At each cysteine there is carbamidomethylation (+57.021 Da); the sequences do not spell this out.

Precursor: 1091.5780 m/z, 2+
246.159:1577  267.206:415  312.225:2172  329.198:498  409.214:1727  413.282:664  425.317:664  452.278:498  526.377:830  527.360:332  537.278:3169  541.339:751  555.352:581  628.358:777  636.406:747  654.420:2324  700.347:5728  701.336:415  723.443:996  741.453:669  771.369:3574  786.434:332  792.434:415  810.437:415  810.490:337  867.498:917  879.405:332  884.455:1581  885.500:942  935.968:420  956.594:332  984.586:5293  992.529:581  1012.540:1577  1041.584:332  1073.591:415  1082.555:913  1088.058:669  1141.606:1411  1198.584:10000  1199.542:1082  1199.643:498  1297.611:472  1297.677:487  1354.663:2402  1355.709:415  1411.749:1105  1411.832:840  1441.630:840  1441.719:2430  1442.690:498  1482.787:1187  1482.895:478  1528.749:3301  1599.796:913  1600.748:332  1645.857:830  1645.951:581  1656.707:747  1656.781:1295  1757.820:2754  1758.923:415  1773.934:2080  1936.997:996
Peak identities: 246.159: y_2 +AR, 409.214: y_3 +Y, 537.278: y_4 +Q, 700.347: y_5 +Y, 771.369: y_6 +A, 884.455: y_7 +I, 1012.540: y_8 +Q, 1198.584: y_10 +GE, 1297.677: y_11 +V, 1354.663: y_12 +G, 1441.719: y_13 +S, 1528.749: y_14 +S, 1599.796: y_15 +A, 1656.781: y_16 +G, 1757.820: y_17 +T, 935.968: y_18^2 +I, 992.529: y_19^2 +L, 312.225: b_3 +VVL, 425.317: b_4 +I, 654.420: b_7 +TGA, 741.453: b_8 +S, 885.500: b_10 +SG, 984.586: b_11 +V, 1041.584: b_12 +G, 1482.787: b_16, 1645.857: b_17 +Y, 1773.934: b_18 +Q, 1936.997: b_19 +Y, 636.406: b_7-H2O, 723.443: b_8-H2O, 867.498: b_10-H2O, 1082.555: prec-H2O^2
Interpretation: VVLITGASSGVGEQIAYQYAR - 0.99
Mods: none | Calculated monoisotopic mass: 2181.1430 Da | Mass error: -0.7 ppm | Explained intensity: 78% | Cleavages seen: 18 of 20 | Measured neutral mass: 2181.141 Da | Stretches of unproven order: A20-R21

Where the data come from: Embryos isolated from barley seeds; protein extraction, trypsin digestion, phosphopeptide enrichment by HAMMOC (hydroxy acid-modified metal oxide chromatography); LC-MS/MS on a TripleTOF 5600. The sample: organism: Hordeum vulgare; material: seed embryo; extract: phosphopeptide enrichment (HAMMOC). The enzyme used for digestion was trypsin. Tandem mass spectra were obtained on TripleTOF 5600.